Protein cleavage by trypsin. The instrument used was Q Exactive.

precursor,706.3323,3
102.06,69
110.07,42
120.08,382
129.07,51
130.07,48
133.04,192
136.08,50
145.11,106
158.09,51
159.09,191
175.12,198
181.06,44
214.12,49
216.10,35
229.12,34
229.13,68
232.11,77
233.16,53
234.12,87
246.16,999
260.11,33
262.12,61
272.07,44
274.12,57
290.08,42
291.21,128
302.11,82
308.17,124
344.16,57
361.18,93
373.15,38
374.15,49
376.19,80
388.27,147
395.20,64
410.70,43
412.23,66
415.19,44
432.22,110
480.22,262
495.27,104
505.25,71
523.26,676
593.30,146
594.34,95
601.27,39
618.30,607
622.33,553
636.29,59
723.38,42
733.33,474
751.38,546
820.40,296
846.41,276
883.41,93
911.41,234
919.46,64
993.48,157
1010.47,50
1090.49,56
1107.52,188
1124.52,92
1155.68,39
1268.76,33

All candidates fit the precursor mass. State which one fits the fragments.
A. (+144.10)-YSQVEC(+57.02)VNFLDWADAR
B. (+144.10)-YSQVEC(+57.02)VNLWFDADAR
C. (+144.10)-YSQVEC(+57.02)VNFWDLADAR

Chosen: A ((+144.10)-YSQVEC(+57.02)VNFLDWADAR).

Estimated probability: 99%
Interpreted peaks: imm E 102.06, imm F 120.08, imm C(cam) 133.04, imm Y 136.08, tag ion 145.11, y(1)-NH3 158.09, imm W 159.09, y(1) 175.12, internal-VN 214.12, internal-SQ 216.10, internal-VE 229.12, y(2)-NH3 229.13, internal-C(+57.02)V-CO 232.11, internal-NF-CO 234.12, y(2) 246.16, internal-C(+57.02)V 260.11, internal-NF 262.12, internal-EC(+57.02)-H2O 272.07, internal-DW-CO 274.12, internal-EC(+57.02) 290.08, internal-DW 302.11, b(1) 308.17, y(3)-NH3 344.16, y(3) 361.18, internal-DWA 373.15, internal-C(+57.02)VN 374.15, internal-FLD 376.19, b(2) 395.20, y(4)-NH3 415.19, y(4) 432.22, a(3) 495.27, b(3)-H2O 505.25, b(3) 523.26, a(4) 594.34, y(5)-NH3 601.27, y(5) 618.30, b(4) 622.33, a(5) 723.38, y(6) 733.33, b(5) 751.38, y(7) 846.41, a(6) 883.41, b(6) 911.41, y(8) 993.48, b(7) 1010.47, y(9)-NH3 1090.49, y(9) 1107.52, b(8) 1124.52